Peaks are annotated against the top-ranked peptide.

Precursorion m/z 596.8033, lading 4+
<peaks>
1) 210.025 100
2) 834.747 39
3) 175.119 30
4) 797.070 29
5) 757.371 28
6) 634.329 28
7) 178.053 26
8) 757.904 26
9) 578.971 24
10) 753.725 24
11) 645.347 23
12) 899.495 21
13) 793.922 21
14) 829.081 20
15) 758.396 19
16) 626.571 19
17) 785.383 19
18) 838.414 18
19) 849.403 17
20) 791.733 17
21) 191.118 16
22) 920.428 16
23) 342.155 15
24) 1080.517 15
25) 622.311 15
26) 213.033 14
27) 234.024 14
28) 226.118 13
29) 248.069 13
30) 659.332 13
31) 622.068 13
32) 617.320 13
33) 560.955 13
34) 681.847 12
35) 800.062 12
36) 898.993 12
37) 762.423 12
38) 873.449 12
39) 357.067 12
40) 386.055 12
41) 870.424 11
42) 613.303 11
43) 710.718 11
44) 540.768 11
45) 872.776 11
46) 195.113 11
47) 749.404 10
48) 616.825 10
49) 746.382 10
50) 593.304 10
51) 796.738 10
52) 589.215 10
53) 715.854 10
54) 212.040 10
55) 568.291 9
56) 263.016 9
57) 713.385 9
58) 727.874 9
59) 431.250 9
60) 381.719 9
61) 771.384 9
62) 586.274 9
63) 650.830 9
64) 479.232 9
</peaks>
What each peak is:
  175.119 y1
  634.329 y5
  762.423 y6
  381.719 y6++
  431.250 y7++
  645.347 y11++
  757.904 y13++
  248.069 b2
  589.215 b5
Possible identities: {"SC(cam)FGHPLAPQALEDVKTVVC(cam)R": "fairly high"}
Mods: carbamidomethylation on C2 and carbamidomethylation on C20
Monoisotopic mass: 2383.1777 Da
Intensity explained: 15%
Bonds covered: 8 of 20
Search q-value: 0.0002
Protein: Mitochondrial Rho GTPase 2 (RHOT2, Q8IXI1)
Location: 215-235
Organism: Homo sapiens
Precursor neutral mass: 2383.184 Da
Order not shown by the fragments: S1-C2, F3-H5, P6-A8, P9-Q10, A11-D14, T17-C20

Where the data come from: Organisms in this study: Homo sapiens and Mus musculus. The peptides result from digestion with trypsin. For these measurements the instrument was Q Exactive.